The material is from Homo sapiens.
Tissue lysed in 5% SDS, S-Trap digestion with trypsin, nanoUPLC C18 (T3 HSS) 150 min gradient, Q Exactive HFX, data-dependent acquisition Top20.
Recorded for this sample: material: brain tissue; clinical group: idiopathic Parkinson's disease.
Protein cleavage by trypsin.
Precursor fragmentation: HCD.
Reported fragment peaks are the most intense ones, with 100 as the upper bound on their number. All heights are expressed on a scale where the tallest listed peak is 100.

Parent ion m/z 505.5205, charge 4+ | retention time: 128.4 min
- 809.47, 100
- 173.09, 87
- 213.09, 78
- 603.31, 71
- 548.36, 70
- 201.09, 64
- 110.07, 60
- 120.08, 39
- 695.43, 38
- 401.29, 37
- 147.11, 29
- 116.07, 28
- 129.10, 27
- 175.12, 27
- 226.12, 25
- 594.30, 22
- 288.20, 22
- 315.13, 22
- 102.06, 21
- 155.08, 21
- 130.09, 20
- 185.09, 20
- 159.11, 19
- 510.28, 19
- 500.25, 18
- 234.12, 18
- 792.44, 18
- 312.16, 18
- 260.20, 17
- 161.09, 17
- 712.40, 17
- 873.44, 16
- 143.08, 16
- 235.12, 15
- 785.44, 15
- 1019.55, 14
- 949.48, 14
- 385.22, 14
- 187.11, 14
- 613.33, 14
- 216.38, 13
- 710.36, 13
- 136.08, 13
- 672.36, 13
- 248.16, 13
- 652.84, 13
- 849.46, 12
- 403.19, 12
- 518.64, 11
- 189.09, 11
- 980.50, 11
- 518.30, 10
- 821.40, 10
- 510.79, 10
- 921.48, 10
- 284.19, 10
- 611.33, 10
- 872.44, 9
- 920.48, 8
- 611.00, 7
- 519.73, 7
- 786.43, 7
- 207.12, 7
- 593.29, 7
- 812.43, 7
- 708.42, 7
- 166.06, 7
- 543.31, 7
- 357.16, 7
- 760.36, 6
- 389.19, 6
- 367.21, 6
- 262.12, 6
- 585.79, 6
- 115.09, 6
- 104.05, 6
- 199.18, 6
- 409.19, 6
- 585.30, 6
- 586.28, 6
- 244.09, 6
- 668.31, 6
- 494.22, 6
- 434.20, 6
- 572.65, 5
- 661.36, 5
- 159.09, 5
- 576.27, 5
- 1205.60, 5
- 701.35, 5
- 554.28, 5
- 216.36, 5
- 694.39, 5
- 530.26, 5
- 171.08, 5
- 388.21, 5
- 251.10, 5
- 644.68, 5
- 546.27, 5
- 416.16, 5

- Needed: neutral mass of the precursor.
  2018.053 Da; that is (m/z − 1.00728) times 4.

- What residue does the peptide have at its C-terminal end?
  That is lysine (K).

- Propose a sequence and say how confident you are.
  STDYHGLLLPHIEGPEIK (confidence 99%)

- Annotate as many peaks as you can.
  imm(E)	102.06
imm(H)	110.07
y_1-H2O	129.10
y_1-NH3	130.09
imm(Y)	136.08
y_1	147.11
a_2	161.09
b_2-H2O	171.08
b_2	189.09
y_2	260.20
y_9 2+	510.28
y_14 3+	518.30
y_14 3+ M+1	518.64
y_5	543.31
y_15 3+	572.65
y_16 3+	611.00
y_16 3+ M+1	611.33
y_17 3+	644.68
y_6	672.36
y_13 2+	708.42
y_7	785.44
y_9	1019.55
Probable second peptide in the scan: AENFFILR (2+), giving y_1 175.12, b_2 201.09, y_2 288.20, b_3 315.13, y_3 401.29, y_4 548.36, y_5 695.43, y_6 809.47